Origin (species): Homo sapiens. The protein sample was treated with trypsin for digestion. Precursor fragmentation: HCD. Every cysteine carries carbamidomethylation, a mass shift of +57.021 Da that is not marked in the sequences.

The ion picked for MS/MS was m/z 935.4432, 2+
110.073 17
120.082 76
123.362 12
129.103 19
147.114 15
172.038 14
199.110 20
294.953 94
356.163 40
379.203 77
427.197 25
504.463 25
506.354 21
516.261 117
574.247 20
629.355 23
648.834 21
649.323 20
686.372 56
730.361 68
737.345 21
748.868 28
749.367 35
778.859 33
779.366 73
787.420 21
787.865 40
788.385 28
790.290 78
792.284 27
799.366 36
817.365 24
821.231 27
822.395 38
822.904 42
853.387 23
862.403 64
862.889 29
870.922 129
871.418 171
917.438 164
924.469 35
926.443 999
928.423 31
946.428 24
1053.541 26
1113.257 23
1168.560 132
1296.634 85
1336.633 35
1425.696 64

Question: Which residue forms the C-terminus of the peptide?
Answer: Residue: lysine (K).

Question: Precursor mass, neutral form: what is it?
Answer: 1868.872 Da. Working: subtract the proton mass 1.00728 from the m/z, then multiply by 2.

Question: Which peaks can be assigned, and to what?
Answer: prec-H2O++ = 926.443, y15++ isotope = 871.418, y10 = 1168.560, y15++ = 870.922, y4 = 516.261, y11 = 1296.634, y3 = 379.203, imm. F = 120.082, b15++ = 862.403, y12 = 1425.696, y6 = 686.372, y14++ isotope = 822.904, b3-H2O = 356.163, b14-H2O++ = 787.865, y14++ = 822.395, b7-H2O = 799.366, y8 = 924.469, y13++ isotope = 749.367, b12-H2O = 1336.633, b8-H2O = 928.423, y13++ = 748.868, y9 = 1053.541, b4-H2O = 427.197, b8 = 946.428, b7 = 817.365, b15-H2O++ = 853.387, y5 = 629.355, y7 = 787.420, y11++ = 648.834, b13-H2O++ = 737.345, b5 = 574.247, a2 = 199.110, y1-H2O = 129.103, imm. H = 110.073, y1 = 147.114

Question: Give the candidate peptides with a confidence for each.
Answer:
  EPFAEKDEHTGIHTMK - confident, 99%

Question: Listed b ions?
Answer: b5, b7, b8 and b15.